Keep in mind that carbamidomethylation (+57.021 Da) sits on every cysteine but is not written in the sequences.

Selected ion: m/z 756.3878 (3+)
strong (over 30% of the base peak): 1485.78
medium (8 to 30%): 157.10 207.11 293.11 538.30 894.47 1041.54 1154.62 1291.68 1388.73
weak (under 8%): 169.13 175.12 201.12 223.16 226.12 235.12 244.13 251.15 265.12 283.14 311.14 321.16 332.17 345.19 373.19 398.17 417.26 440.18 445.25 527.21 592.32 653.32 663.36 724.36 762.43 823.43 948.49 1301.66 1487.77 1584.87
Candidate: GVSFYEVPPHLFAVADTVYR - very high
Modifications: none | Molecular formula: C108H155N25O29 | Theoretical neutral mass: 2266.1423 Da | Explained intensity: 92% | Precursor neutral mass: 2266.142 Da
Peak annotations:
y(13): 1485.78
y(9): 1041.54
y(11): 1291.68
y(12): 1388.73
y(10): 1154.62
y(4): 538.30
YE internal: 293.11
y(8): 894.47
b(2): 157.10
HL internal: 251.15
y(6): 724.36
b(3)-18: 226.12
y(7): 823.43
PH internal: 235.12
b(3): 244.13
FY-28 internal: 283.14
y(1): 175.12
PPHL internal: 445.25
HL-28 internal: 223.16
YE-28 internal: 265.12
SFYE internal: 527.21
FY internal: 311.14
PPHLF internal: 592.32
FYE internal: 440.18
SFY internal: 398.17
TV internal: 201.12
y(5): 653.32
PPHLFA internal: 663.36
PPH internal: 332.17
b(4)-18: 373.19
y(14): 1584.87
y(2)-17: 321.16

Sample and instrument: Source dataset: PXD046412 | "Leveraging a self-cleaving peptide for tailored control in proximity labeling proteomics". Organism of origin: Homo sapiens. Recorded for this sample: material: cells; extract: streptavidin pull-down of biotinylated proteins. The digestion used trypsin. The mass spectrometer used for acquisition was Q Exactive HF. Peaks come from MaxQuant's processed lists, in which most multiply charged fragments are given as 1+.